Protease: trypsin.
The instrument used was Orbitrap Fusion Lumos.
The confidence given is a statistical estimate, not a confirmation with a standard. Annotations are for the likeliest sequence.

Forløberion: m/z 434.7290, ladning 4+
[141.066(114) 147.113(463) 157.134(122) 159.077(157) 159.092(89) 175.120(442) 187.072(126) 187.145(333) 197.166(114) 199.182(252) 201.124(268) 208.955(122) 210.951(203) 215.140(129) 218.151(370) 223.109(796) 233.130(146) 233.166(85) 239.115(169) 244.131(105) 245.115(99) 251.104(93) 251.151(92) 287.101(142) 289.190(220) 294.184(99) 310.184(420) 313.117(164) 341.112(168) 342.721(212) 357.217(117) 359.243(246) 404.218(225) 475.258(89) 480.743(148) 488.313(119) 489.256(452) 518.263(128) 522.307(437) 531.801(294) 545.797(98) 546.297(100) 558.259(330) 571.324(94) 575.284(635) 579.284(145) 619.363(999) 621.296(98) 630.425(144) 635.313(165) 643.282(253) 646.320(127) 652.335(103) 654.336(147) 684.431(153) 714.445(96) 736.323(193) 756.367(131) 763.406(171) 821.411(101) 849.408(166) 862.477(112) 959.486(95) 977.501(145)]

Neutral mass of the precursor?
Evaluating 4 × (m/z − 1.00728) gives 1734.887 Da.

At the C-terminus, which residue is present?
Lysine, i.e. K.

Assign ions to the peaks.
147.113 is y1; 218.151 is y2; 289.190 is y3; 404.218 is y4; 518.263 is y5; 575.284 is y6; 646.320 is y7; 357.217 is b3; 635.313 is b5; 763.406 is b6; 862.477 is b7; 977.501 is b8; 489.256 is b8 2+; 545.797 is b9 2+; 201.124 is y2-NH3; 558.259 is y6-NH3; 959.486 is b8-H2O; 480.743 is b8-NH3 2+; 287.101 is int. GND; 546.297 is b9 2+ iso1

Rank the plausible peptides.
1. KIDYDKVDIAGNDAAK (99%)